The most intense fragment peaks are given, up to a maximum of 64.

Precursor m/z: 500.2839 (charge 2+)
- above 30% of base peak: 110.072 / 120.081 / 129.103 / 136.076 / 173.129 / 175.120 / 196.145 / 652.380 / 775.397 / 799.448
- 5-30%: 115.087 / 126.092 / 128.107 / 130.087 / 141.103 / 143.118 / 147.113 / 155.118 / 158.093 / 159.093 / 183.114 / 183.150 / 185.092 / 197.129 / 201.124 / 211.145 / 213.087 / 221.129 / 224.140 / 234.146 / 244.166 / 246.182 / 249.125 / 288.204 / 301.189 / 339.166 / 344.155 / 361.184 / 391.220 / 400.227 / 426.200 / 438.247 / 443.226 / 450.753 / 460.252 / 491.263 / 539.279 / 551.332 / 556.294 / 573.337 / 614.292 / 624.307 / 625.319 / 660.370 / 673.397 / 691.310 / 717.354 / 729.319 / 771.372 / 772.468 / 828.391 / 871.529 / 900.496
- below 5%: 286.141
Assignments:
ion	m/z
y1-H2O	129.103
imm F	120.081
y7	799.448
a2	173.129
y6	652.380
imm H	110.072
y1	147.113
y4	438.247
y1-NH3	130.087
y8	900.496
b2	201.124
y3	301.189
y5	551.332
b2-H2O	183.114
y7++	400.227
y8++	450.753
y7-H2O++	391.220
y2	244.166
Proposed peptide: VTFTIHGPK [0.99]
PTMs: none
Formula: C47H74N12O12
Monoisotopic mass: 998.5549 Da
Explained intensity: 40%
Bonds covered: 8 of 8
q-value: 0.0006
Order not shown by the fragments: none

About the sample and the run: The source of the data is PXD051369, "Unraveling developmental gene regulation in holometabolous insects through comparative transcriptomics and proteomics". The sample comes from Bombyx mori. Digestion protease: trypsin. The instrument was Orbitrap Exploris 480, and the fragmentation method was HCD.